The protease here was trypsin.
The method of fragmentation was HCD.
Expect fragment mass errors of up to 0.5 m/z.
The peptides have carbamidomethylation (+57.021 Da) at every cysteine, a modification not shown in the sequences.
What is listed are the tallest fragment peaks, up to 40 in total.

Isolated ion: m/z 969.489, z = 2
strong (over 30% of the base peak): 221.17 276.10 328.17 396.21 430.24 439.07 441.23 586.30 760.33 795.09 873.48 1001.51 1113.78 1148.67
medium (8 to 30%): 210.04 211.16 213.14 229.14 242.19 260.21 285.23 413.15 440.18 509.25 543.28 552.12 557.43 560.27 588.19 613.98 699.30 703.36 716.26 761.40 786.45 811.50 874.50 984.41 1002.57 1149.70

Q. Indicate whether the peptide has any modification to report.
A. Negative.

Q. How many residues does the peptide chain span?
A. The peptide has 17 residues.

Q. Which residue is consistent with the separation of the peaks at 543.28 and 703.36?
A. Delta = 160.08; match: cysteine (C) with carbamidomethylation (residue mass 160.03).

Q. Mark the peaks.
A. 760.33 y7, 1148.67 y10, 795.09 y14(2+), 873.48 y8, 221.17 b2, 1001.51 y9, 430.24 y4, 761.40 y7 isotope, 260.21 y2, 1149.70 y10 isotope, 984.41 y9-17, 413.15 y4-17, 543.28 y5, 242.19 y2-18, 1002.57 y9 isotope, 874.50 y8 isotope, 703.36 y6

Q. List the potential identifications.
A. GYEPDDLFQIGCIGLLK, 0.99

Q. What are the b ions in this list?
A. b2.